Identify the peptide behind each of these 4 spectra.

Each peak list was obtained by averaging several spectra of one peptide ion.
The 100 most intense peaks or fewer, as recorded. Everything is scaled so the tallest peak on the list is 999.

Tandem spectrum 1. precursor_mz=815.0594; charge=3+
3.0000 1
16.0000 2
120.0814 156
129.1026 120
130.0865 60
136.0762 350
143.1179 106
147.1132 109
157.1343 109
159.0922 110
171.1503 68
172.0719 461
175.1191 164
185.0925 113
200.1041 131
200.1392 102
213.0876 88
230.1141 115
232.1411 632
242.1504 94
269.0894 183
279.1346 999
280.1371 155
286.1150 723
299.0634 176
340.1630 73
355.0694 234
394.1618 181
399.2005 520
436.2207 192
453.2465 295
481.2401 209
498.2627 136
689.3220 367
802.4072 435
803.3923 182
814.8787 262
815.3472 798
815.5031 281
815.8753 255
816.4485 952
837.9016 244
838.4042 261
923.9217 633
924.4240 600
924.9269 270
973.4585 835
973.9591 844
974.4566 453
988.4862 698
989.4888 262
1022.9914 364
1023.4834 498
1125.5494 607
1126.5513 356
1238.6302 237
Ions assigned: 136.0762 [Y immonium] | 159.0922 [W immonium] | 172.0719 [b2] | 175.1191 [y1] | 232.1411 [y2] | 269.0894 [b3-NH3] | 279.1346 [y5-H2O++] | 286.1150 [b3] | 399.2005 [b4] | 481.2401 [b5-NH3] | 498.2627 [b5] | 689.3220 [y6] | 802.4072 [y7] | 837.9016 [y14++] | 838.4042 [y14++ M+1] | 923.9217 [y16++] | 924.4240 [y16++ M+1] | 924.9269 [y16++ M+2] | 973.4585 [y17++] | 973.9591 [y17++ M+1] | 974.4566 [y17++ M+2] | 988.4862 [y8] | 989.4888 [y8 M+1] | 1022.9914 [y18++] | 1023.4834 [y18++ M+1] | 1125.5494 [y9] | 1126.5513 [y9 M+1] | 1238.6302 [y10]
Best match: NGNLVVGDSEGYLHWINVEDGR
ID confidence: very high
Runners-up: n/a

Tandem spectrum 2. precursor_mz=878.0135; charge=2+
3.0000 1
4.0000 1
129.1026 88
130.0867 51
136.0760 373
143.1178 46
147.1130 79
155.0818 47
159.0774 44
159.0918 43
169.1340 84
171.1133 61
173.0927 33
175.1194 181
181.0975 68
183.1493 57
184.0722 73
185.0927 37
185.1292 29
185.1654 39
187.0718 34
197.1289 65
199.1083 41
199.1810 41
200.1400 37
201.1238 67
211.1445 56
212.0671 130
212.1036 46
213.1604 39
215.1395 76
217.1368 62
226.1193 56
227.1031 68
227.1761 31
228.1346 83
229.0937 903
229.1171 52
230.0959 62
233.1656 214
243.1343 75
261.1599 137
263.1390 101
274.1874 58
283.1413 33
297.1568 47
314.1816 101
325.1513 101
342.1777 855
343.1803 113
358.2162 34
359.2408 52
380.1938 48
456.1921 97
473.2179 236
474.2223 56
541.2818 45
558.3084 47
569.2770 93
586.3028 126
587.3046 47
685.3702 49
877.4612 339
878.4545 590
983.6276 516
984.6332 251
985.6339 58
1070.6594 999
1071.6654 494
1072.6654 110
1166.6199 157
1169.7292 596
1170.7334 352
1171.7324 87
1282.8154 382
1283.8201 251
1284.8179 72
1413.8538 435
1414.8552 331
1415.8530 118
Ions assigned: 143.1178 [VA-CO internal] | 171.1133 [VA internal] | 175.1194 [y1] | 181.0975 [PT-H2O internal] | 185.0927 [SP internal] | 185.1292 [AL internal] | 185.1654 [LV-CO internal] | 197.1289 [TL-H2O internal] | 199.1083 [PT internal] | 199.1810 [LL-CO internal] | 200.1400 [NI-CO internal] | 212.0671 [b2-NH3] | 213.1604 [LV internal] | 215.1395 [TL internal] | 227.1761 [LL internal] | 228.1346 [NI internal] | 229.0937 [b2] | 230.0959 [b2 M+1] | 314.1816 [a3] | 325.1513 [b3-NH3] | 342.1777 [b3] | 343.1803 [b3 M+1] | 358.2162 [IML internal] | 359.2408 [y3] | 456.1921 [b4-NH3] | 473.2179 [b4] | 474.2223 [b4 M+1] | 558.3084 [a5] | 569.2770 [b5-NH3] | 586.3028 [b5] | 587.3046 [b5 M+1] | 685.3702 [b6] | 983.6276 [y9] | 984.6332 [y9 M+1] | 985.6339 [y9 M+2] | 1070.6594 [y10] | 1071.6654 [y10 M+1] | 1072.6654 [y10 M+2] | 1166.6199 [b11-H2O] | 1169.7292 [y11] | 1170.7334 [y11 M+1] | 1171.7324 [y11 M+2] | 1282.8154 [y12] | 1283.8201 [y12 M+1] | 1284.8179 [y12 M+2] | 1413.8538 [y13] | 1414.8552 [y13 M+1] | 1415.8530 [y13 M+2]
Best match: NNIMLVSPTTLLVALR
ID confidence: very high
Runners-up: n/a

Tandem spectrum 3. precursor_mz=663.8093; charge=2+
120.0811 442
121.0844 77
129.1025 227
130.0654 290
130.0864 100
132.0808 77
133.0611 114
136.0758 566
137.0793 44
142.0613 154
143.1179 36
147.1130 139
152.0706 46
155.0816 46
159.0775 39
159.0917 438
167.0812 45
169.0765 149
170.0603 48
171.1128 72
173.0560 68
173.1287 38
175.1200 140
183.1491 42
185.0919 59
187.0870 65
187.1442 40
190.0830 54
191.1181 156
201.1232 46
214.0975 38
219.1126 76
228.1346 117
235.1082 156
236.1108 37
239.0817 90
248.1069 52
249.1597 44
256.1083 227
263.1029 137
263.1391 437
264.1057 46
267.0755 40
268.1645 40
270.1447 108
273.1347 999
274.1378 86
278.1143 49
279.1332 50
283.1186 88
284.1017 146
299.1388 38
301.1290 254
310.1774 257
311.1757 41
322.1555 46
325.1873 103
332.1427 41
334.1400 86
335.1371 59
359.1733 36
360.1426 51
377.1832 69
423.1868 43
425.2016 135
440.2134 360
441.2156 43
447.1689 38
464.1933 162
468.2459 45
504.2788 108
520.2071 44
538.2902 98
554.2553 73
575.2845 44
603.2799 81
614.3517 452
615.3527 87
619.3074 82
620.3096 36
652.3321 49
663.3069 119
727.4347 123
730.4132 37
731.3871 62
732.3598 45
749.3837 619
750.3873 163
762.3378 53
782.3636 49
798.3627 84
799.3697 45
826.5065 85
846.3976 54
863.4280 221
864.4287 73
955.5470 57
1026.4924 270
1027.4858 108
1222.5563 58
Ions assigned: 129.1025 [y1-H2O] | 130.0864 [y1-NH3] | 136.0758 [Y immonium] | 137.0793 [Y immonium M+1] | 147.1130 [y1] | 159.0917 [W immonium] | 228.1346 [NL internal] | 273.1347 [a2] | 274.1378 [a2 M+1] | 278.1143 [YN internal] | 283.1186 [b2-H2O] | 284.1017 [b2-NH3] | 301.1290 [b2] | 310.1774 [y2] | 311.1757 [y2 M+1] | 325.1873 [PNL internal] | 425.2016 [y3] | 440.2134 [PNLD internal] | 441.2156 [PNLD internal M+1] | 447.1689 [b3-NH3] | 464.1933 [b3] | 538.2902 [y4] | 603.2799 [PNLDY internal] | 652.3321 [y5] | 732.3598 [y6-NH3] | 749.3837 [y6] | 750.3873 [y6 M+1] | 846.3976 [y7-NH3] | 863.4280 [y7] | 864.4287 [y7 M+1] | 1026.4924 [y8] | 1027.4858 [y8 M+1]
Best match: NWYNPNLDYK
ID confidence: very high
Runners-up: n/a

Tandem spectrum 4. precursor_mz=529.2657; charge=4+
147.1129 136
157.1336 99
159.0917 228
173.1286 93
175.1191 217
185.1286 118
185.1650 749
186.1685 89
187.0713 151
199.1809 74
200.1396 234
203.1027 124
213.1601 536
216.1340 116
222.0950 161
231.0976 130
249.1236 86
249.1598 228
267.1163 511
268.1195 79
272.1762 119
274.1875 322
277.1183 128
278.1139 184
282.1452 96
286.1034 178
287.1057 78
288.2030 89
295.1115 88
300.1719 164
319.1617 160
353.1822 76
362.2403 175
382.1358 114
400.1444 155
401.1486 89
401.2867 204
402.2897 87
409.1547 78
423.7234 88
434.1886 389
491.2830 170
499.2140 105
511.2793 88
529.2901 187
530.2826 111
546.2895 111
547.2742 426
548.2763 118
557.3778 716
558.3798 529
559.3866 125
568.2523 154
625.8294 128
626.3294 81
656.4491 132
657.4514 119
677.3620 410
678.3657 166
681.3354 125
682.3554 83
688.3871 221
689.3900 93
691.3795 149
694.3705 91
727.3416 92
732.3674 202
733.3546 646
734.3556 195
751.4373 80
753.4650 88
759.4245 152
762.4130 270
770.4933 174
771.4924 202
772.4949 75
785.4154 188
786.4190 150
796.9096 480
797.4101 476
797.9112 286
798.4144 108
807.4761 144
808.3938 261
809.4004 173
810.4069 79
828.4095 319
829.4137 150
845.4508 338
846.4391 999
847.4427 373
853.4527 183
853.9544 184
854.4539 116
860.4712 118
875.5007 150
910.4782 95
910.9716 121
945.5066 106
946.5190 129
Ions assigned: 147.1129 [y1] | 159.0917 [W immonium] | 267.1163 [a2] | 268.1195 [a2 M+1] | 295.1115 [b2] | 362.2403 [y3] | 409.1547 [b3] | 491.2830 [y4] | 625.8294 [y10++] | 626.3294 [y10++ M+1] | 677.3620 [y5] | 678.3657 [y5 M+1] | 796.9096 [y13++] | 797.4101 [y13++ M+1] | 797.9112 [y13++ M+2] | 798.4144 [y13++ M+3] | 853.4527 [y14++] | 853.9544 [y14++ M+1] | 854.4539 [y14++ M+2] | 910.4782 [y15++] | 910.9716 [y15++ M+1]
Best match: MYNIADRLETVMWESKK
ID confidence: very high
Runners-up: n/a

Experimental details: The sample was obtained from Escherichia coli. Fragmented using HCD.